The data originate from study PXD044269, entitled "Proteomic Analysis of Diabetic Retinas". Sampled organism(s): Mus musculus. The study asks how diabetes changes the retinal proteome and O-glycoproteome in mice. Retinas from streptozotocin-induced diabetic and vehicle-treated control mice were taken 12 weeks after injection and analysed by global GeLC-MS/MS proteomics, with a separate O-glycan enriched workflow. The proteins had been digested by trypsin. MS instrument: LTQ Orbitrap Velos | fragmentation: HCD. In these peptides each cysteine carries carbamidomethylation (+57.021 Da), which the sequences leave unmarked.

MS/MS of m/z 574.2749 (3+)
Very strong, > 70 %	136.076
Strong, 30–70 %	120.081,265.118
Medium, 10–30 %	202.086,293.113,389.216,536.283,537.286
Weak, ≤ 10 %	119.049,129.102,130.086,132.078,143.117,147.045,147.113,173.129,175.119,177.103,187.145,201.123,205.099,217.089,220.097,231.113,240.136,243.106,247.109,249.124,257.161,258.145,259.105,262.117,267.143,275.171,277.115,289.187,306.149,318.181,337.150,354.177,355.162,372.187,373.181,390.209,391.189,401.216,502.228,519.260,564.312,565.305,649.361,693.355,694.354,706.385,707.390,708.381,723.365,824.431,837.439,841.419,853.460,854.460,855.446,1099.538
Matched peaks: 120.081 = immonium F | 136.076 = immonium Y | 175.119 = y1 | 231.113 = FT-H2O internal | 249.124 = FT internal | 265.118 = a2 | 293.113 = b2 | 537.286 = y5 | 723.365 = y6 | 1099.538 = y10
Proposed peptide: YETDIGAFTWGPHAR - 90%
Formula: C79H109N21O23; Monoisotopic mass: 1719.8005 Da; Precursor error: +1.4 ppm; Explained intensity: 53%; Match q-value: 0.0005; Organism: Mus musculus; Order taken from the database: Y1-E2, T3-I5, G6-T9, G11-A14
Probable co-eluting peptide: YEFGIFNQK, charge 2, m/z 573.29; its peaks: 147.113 = y1 | 275.171 = y2 | 389.216 = y3 | 536.283 = y4 | 649.361 = y5 | 706.385 = y6